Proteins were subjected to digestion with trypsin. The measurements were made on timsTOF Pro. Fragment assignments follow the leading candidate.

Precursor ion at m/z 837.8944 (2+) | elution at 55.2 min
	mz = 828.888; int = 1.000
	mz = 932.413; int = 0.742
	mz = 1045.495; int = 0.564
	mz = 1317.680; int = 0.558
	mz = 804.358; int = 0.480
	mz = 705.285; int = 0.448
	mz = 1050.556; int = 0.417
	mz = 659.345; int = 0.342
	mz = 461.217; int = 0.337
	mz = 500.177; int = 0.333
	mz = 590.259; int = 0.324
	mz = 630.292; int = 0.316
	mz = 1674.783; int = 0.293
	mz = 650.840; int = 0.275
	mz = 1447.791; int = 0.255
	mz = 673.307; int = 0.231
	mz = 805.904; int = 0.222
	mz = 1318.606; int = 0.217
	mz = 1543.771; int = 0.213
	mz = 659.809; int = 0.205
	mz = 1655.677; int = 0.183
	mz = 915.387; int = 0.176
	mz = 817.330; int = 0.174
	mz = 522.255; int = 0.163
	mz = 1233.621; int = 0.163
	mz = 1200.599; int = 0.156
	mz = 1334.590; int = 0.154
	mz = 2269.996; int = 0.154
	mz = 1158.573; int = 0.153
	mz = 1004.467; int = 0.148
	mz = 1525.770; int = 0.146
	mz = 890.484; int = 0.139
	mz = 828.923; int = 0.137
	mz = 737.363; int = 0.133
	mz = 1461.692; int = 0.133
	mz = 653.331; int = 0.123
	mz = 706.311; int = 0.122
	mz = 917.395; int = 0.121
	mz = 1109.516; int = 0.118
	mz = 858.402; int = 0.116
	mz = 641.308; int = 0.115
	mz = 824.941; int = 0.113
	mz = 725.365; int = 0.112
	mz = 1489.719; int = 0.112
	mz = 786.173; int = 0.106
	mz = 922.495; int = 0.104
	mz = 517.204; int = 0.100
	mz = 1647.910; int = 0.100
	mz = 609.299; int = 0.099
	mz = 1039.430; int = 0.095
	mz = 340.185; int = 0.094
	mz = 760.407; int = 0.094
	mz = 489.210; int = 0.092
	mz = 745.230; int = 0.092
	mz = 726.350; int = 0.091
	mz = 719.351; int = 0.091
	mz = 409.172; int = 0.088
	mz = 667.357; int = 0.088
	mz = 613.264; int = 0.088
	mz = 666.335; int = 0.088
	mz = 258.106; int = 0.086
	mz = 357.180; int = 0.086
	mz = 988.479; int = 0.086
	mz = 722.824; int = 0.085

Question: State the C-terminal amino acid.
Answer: Lysine, i.e. K.

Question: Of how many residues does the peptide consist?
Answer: A total of 14 residues.

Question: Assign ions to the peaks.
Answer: 461.217 is y4, 590.259 is y5 +E, 705.285 is y6 +D, 804.358 is y7 +V, 932.413 is y8 +Q, 1045.495 is y9 +L, 1158.573 is y10 +L, 1318.606 is y11 +C[Carbamidomethyl], 659.809 is y11^2, 258.106 is b2 +QE, 357.180 is b3 +V, 517.204 is b4 +C[Carbamidomethyl], 630.292 is b5 +L, 915.387 is y8-NH3, 500.177 is b4-NH3, 613.264 is b5-NH3, 725.365 is b6-H2O, 726.350 is b6-NH3, 489.210 is a4, 828.888 is precursor-H2O^2, 1674.783 is precursor

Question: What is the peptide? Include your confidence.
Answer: QEVC[Carbamidomethyl]LLQVDEGPC[Carbamidomethyl]K
How sure: 0.99
Other contenders: none

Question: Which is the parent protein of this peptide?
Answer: BPTI/Kunitz inhibitor domain-containing protein (GSONMT00020253001, A0A060YTG0, Oncorhynchus mykiss), residues 25 to 38 (not unique: other genes encoding it, 1).

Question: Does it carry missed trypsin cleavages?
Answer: None.